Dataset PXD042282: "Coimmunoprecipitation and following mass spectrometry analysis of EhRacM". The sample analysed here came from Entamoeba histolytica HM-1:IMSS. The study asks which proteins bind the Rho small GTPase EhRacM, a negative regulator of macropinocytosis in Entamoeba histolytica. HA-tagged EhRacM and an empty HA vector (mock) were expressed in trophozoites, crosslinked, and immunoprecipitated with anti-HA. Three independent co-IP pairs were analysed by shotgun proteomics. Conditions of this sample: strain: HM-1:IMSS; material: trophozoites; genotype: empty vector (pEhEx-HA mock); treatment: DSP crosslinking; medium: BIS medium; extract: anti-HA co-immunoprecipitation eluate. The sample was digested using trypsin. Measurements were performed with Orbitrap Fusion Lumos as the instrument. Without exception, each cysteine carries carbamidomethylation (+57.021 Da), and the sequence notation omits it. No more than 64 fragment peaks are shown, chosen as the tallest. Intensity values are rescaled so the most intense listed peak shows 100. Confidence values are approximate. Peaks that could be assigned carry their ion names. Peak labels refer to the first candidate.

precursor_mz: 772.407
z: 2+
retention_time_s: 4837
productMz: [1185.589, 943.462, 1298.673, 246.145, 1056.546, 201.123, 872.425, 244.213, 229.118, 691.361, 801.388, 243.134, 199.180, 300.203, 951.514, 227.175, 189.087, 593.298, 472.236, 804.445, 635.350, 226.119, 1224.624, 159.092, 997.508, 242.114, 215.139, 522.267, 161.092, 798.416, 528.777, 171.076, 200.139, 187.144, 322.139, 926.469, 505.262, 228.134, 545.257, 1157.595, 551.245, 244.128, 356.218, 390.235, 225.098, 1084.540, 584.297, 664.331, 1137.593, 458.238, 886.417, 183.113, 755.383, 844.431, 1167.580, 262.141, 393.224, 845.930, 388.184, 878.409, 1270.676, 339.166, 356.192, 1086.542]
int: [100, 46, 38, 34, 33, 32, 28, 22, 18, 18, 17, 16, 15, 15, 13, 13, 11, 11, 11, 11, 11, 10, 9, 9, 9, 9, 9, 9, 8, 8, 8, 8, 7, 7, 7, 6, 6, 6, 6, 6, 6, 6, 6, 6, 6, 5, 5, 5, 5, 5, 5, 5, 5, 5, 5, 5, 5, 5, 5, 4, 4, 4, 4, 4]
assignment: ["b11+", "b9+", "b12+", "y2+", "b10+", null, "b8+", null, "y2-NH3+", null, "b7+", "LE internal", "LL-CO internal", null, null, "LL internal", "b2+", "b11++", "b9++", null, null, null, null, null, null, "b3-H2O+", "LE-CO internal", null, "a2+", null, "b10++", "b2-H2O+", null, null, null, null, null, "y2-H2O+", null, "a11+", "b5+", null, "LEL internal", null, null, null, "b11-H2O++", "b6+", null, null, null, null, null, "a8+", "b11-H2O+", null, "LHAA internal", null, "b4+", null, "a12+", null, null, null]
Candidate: TSAQYLHAALELLN
Match confidence: 99%
Chemical formula: C69H110N18O22 | Monoisotopic mass: 1542.8042 Da | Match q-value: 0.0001 | Species: Entamoeba histolytica | Order not shown by the fragments: T1-S2, A3-Q4, L13-N14